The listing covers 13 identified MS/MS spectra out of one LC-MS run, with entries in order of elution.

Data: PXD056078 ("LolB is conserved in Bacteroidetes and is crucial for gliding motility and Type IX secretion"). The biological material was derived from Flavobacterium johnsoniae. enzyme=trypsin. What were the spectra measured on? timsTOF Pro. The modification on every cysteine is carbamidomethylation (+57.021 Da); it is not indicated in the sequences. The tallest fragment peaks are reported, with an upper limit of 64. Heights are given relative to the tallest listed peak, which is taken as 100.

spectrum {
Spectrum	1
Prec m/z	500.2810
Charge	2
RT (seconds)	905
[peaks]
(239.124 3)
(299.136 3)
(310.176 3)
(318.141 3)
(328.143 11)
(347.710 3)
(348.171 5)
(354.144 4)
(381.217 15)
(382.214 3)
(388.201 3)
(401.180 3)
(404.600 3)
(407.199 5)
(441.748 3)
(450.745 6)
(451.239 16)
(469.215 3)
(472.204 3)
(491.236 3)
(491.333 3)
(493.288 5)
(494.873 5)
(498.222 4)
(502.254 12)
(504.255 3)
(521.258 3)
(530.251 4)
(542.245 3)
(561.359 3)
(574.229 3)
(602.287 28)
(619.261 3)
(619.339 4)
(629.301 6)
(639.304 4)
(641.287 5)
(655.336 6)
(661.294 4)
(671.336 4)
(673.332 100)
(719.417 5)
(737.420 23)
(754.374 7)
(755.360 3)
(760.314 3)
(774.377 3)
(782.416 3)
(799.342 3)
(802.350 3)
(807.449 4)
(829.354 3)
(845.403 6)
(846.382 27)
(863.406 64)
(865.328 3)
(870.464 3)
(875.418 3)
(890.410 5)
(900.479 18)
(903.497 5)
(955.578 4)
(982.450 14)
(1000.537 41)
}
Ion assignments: {"y3 +YAK": 381.217, "y6 +DKI": 737.420, "y7 +Y": 900.479, "y7++": 450.745, "b5": 619.339, "b5++": 310.176, "b6 +Y": 782.416, "y6-H2O": 719.417, "y7-H2O++": 441.748}
Proposed peptide: VYDKIYAK (confidence 90%)

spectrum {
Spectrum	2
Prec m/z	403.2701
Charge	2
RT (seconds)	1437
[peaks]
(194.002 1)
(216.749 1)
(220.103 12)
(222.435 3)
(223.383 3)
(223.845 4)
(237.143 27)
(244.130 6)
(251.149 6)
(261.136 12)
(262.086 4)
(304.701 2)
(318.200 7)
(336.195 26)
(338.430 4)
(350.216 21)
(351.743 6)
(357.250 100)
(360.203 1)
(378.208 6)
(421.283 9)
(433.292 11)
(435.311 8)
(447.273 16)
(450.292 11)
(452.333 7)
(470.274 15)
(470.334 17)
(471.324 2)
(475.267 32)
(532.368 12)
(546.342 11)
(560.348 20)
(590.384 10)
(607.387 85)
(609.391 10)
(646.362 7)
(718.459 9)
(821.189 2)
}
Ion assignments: {"y3 +PLK": 357.250, "y4 +L": 470.334, "y5 +H": 607.387, "b5": 546.342, "VHL internal": 350.216, "VHLP internal": 447.273}
Proposed peptide: VVHLPLK (confidence 95%)

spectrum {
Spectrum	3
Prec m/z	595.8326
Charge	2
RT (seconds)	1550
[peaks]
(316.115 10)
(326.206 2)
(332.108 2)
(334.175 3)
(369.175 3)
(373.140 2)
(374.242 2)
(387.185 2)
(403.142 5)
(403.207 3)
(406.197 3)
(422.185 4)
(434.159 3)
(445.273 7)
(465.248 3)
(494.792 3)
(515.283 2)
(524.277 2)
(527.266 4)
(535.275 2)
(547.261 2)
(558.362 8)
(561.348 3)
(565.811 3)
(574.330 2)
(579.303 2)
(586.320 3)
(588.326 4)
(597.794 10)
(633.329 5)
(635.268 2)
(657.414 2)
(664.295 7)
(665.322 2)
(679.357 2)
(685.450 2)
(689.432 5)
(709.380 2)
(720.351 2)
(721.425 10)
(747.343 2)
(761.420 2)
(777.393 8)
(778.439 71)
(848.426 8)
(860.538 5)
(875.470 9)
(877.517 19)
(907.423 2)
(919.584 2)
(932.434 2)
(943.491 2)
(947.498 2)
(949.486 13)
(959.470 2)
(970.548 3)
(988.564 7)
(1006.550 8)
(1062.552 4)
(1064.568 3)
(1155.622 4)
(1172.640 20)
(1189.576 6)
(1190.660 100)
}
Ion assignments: {"y3 +SCR": 422.185, "y4 +L": 535.275, "y6 +LE": 777.393, "y7 +A": 848.426, "y8 +T": 949.486, "y9 +L": 1062.552, "y8-NH3": 932.434, "b3-NH3": 326.206, "precursor": 1190.660}
Proposed peptide: KLTALELSCR (confidence 90%)
Further peaks fit a co-eluting peptide: GEEVGYIAVQK (2+, m/z 596.81): b3 316.115, y3 374.242, y5 558.362, b6 635.268, y6 721.425, y8 877.517

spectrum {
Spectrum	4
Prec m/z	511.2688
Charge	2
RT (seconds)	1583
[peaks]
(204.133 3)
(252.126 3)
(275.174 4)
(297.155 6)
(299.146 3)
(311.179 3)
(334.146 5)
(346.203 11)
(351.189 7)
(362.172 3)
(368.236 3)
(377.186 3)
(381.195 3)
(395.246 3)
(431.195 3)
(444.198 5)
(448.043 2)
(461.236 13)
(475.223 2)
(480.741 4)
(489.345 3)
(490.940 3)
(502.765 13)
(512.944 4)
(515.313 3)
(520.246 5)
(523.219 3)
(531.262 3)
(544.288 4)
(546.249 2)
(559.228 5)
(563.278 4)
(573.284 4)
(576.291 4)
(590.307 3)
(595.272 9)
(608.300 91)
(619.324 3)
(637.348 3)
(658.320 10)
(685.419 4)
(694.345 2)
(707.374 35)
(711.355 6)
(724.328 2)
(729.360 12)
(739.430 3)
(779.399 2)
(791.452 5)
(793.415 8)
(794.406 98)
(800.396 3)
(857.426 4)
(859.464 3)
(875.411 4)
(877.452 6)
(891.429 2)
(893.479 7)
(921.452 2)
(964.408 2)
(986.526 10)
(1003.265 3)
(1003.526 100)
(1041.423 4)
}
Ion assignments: {"y2 +GK": 204.133, "y3 +A": 275.174, "y4 +A": 346.203, "y5 +D": 461.236, "y6 +F": 608.300, "y7 +V": 707.374, "y8 +S": 794.406, "y9 +V": 893.479, "b9": 875.411, "b3-H2O": 297.155, "b6-H2O": 658.320, "b7-H2O": 729.360, "b8-H2O": 800.396, "b9-H2O": 857.426, "precursor-NH3++": 502.765, "VFD internal": 362.172}
Proposed peptide: QVSVFDAAGK (confidence 99%)

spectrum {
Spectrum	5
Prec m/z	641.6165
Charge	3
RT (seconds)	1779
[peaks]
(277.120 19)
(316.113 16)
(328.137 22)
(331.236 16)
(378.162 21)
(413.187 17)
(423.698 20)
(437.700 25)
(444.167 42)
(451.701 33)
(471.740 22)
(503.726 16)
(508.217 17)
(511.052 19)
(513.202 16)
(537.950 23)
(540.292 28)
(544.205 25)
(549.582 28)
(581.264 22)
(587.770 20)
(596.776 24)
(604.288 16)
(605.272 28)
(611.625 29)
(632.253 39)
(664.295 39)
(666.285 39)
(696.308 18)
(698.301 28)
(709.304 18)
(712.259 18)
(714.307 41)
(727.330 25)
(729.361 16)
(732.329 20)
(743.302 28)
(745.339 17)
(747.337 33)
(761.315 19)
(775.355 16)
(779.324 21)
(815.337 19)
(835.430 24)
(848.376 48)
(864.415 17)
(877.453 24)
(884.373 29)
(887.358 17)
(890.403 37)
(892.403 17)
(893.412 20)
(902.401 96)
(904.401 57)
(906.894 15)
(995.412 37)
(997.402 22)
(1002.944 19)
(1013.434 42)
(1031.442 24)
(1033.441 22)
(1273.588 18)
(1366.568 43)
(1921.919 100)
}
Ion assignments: {"y6": 714.307, "y8 +ST": 902.401, "y8++": 451.701, "y9 +E": 1031.442, "y12 +STF": 1366.568, "b8": 745.339, "b9 +F": 892.403, "y5-H2O": 581.264, "y6-H2O": 696.308, "y8-H2O": 884.373, "y9-H2O": 1013.434, "b8-H2O": 727.330, "a9": 864.415}
Proposed peptide: IDAGEASTFESTDMTGYK (confidence 90%)

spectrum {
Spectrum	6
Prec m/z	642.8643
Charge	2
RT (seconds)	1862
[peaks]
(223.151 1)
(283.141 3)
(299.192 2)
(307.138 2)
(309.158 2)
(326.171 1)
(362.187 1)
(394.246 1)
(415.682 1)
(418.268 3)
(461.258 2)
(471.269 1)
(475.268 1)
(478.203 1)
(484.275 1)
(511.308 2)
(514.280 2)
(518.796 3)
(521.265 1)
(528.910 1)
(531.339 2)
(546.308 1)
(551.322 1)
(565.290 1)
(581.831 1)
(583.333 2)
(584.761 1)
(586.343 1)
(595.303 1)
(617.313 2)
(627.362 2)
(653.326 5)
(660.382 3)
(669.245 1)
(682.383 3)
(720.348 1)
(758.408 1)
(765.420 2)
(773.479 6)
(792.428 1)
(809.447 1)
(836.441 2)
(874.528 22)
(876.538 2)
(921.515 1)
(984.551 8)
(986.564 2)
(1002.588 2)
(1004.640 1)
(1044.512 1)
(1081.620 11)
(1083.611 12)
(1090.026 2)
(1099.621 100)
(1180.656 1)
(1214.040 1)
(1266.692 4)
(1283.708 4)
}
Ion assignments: {"y4": 418.268, "y7 +IEL": 773.479, "y8 +T": 874.528, "y9 +Q": 1002.588, "b3 +NAP": 283.141, "y10-H2O": 1081.620, "PQTIEL internal": 682.383}
Proposed peptide: NAPQTIELTAVK (confidence 99%)

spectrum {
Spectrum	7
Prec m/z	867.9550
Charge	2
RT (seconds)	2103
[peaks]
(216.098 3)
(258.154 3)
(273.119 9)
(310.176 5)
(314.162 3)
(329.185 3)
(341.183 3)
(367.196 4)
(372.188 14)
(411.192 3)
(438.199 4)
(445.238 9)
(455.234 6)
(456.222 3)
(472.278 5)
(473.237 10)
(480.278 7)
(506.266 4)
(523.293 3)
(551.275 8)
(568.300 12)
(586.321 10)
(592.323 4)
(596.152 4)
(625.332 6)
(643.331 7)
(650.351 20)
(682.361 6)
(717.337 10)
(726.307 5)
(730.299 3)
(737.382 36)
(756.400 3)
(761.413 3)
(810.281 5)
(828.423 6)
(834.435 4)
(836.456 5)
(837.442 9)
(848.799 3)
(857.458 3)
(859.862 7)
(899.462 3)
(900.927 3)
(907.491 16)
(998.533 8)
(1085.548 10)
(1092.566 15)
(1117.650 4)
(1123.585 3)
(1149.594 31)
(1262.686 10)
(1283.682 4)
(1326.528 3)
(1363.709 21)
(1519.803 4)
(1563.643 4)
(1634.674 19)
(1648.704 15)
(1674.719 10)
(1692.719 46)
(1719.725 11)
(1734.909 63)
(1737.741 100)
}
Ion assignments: {"y6": 650.351, "y7 +S": 737.382, "y8 +V": 836.456, "y9 +A": 907.491, "y11 +GQ": 1092.566, "y12 +G": 1149.594, "y13 +L": 1262.686, "y14 +T": 1363.709, "y14++": 682.361, "y16 +GV": 1519.803, "b2 +NT": 216.098, "b3 +G": 273.119, "b4 +V": 372.188, "b5 +T": 473.237, "b6 +L": 586.321, "b7 +G": 643.331, "b9 +GQ": 828.423, "b10 +A": 899.462, "b11 +V": 998.533, "b12 +S": 1085.548, "b14 +PT": 1283.682, "y9-H2O++": 445.238, "b6-H2O": 568.300, "b7-H2O": 625.332, "precursor": 1734.909, "TLGG internal": 329.185}
Proposed peptide: NTGVTLGGQAVSPTSFAK (confidence 99%)

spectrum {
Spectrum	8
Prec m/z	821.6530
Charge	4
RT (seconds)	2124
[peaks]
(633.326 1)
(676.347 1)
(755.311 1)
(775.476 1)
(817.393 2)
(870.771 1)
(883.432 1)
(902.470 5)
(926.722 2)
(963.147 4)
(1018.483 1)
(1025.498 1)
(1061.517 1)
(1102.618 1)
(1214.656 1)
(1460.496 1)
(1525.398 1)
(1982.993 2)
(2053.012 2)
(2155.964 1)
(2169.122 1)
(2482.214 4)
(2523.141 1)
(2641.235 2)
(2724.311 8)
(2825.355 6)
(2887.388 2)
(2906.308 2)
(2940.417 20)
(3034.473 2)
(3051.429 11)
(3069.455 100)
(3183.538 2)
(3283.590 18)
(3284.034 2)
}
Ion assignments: {"y10": 1214.656, "y11++ +H": 676.347, "y21": 2482.214, "y22+++ +Q": 870.771, "y23 +N": 2724.311, "y24 +T": 2825.355, "y25 +D": 2940.417, "y26 +E": 3069.455, "y27+++ +I": 1061.517, "y26-H2O": 3051.429, "precursor-NH3++++": 817.393, "precursor": 3283.590}
Proposed peptide: TIEDTNQNGQFDKNDVLHYNYIDLASKK (confidence 90%)

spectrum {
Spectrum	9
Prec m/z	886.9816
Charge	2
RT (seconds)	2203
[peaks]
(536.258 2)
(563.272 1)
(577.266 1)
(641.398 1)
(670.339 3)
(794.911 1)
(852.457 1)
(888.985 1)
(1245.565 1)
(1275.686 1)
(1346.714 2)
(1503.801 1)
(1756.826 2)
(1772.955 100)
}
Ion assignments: {"y5": 641.398, "y11": 1275.686, "y12 +A": 1346.714, "y14++ +LE": 794.911, "b7": 670.339, "precursor": 1772.955}
Proposed peptide: ALLEAGDYEGLQRLPK (confidence 90%)

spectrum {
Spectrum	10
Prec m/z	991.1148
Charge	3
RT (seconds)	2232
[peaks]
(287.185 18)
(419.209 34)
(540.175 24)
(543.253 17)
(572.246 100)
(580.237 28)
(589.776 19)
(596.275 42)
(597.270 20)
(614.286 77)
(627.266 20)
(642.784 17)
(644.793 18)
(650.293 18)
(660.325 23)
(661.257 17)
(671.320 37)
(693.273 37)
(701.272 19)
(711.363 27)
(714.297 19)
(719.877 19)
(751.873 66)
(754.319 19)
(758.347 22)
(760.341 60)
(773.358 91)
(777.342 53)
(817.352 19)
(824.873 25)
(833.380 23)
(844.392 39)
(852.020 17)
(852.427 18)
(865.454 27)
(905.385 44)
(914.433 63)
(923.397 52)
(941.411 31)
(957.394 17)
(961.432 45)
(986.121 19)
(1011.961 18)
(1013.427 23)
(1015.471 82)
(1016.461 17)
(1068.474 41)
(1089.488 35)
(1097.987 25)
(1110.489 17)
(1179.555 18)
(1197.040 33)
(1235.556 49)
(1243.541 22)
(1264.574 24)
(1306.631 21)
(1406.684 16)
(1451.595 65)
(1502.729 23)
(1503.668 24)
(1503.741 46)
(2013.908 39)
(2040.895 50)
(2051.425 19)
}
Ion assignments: {"y4": 572.246, "y5 +V": 671.320, "y8 +AAT": 914.433, "y9 +T": 1015.471, "y10++ +Y": 589.776, "y11 +G": 1235.556, "y14 +PVA": 1502.729, "y14++": 751.873, "y19++": 1016.461, "y20++ +Y": 1097.987, "y21++ +Y": 1179.555, "b6": 543.253, "b7 +A": 614.286, "b8 +Y": 777.342, "b10 +YQ": 1068.474, "y12-H2O++": 644.793, "y19-H2O": 2013.908, "y20-NH3++": 1089.488, "b7-H2O": 596.275, "b7-NH3": 597.270, "b8-NH3": 760.341, "b9-NH3": 923.397, "b14-H2O": 1451.595, "b20-NH3": 2040.895}
Proposed peptide: GNASVNAYYQADNTPVAGYTAATVYM[+15.9949]DK (confidence 90%)

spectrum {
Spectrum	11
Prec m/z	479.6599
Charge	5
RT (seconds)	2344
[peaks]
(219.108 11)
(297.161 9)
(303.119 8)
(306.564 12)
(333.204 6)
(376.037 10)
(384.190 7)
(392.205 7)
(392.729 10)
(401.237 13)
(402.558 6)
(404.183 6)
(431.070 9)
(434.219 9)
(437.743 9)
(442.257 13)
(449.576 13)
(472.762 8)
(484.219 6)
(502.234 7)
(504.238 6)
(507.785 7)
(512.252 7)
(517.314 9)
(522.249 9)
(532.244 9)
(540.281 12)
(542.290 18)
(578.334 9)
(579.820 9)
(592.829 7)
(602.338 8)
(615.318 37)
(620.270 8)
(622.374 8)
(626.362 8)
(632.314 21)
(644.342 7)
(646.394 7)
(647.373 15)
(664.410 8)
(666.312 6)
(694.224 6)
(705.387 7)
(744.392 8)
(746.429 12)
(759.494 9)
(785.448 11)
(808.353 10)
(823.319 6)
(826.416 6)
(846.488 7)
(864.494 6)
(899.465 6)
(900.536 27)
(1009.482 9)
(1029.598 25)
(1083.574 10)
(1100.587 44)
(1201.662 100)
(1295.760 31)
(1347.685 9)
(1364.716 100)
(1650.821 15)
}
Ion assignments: {"y5": 664.410, "y6++ +H": 401.237, "y7 +V": 900.536, "y8 +E": 1029.598, "y9 +A": 1100.587, "y10 +T": 1201.662, "y11 +Y": 1364.716, "y5-NH3": 647.373, "y7-NH3++": 442.257, "y9-NH3": 1083.574, "y9-NH3++": 542.290, "y10-NH3++": 592.829, "b4-NH3": 502.234, "b5-NH3": 615.318, "b7-H2O++": 392.729, "b8-H2O": 899.465, "b12-H2O": 1347.685}
Proposed peptide: QFKDIIGDIYTAEVHHVRPR (confidence 90%)

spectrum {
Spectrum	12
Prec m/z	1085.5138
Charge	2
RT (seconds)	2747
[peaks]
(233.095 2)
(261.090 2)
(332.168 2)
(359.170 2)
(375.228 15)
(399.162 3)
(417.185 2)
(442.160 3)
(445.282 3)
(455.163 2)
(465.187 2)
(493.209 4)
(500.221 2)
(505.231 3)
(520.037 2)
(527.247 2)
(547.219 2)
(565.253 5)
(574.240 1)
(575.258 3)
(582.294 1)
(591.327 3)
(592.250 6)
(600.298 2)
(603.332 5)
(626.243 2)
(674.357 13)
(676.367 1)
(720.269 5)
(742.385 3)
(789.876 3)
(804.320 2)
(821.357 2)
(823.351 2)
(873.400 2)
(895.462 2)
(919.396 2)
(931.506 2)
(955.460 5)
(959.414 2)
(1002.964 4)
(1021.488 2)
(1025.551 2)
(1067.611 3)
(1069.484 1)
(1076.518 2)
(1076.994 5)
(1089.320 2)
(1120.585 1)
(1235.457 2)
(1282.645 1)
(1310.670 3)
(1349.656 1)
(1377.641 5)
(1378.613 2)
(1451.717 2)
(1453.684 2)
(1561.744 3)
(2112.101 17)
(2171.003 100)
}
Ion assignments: {"y3 +DLK": 375.228, "y5 +EV": 603.332, "y10": 1120.585, "y12 +ND": 1349.656, "y14++ +QT": 789.876, "y17++ +TMV": 955.460, "b2 +ME": 261.090, "b5 +TMV": 592.250, "b7 +QT": 821.357, "y14-NH3": 1561.744, "b5-H2O": 574.240, "b7-NH3": 804.320, "a2": 233.095, "precursor-H2O++": 1076.518, "precursor-NH3++": 1076.994}
Proposed peptide: METMVQTNDGFEIAEVDLK (confidence 90%)

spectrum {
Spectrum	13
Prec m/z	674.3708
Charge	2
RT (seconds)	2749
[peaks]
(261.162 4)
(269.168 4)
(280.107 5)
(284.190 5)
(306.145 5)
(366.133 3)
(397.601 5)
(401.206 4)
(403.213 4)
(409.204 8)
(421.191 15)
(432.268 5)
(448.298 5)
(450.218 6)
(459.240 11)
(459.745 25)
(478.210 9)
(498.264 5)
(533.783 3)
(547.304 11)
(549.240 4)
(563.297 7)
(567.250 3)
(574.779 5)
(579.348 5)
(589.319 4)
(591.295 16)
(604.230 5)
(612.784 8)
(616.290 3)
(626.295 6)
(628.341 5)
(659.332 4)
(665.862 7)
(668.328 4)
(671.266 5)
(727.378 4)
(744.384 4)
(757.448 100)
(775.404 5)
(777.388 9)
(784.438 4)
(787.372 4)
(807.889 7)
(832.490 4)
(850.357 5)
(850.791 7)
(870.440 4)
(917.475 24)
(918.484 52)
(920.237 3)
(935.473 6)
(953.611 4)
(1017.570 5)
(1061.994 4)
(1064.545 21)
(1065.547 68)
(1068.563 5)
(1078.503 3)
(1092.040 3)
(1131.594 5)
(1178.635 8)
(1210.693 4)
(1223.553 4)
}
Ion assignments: {"y5": 547.304, "y7 +PI": 757.448, "y8 +C": 917.475, "y8++": 459.240, "y9 +F": 1064.545, "y10++ +I": 589.319, "b5": 591.295, "b8-H2O": 870.440, "a5": 563.297, "precursor-NH3++": 665.862, "ISEA internal": 401.206, "IFC internal": 421.191}
Proposed peptide: GIIFCPISEAIK (confidence 90%)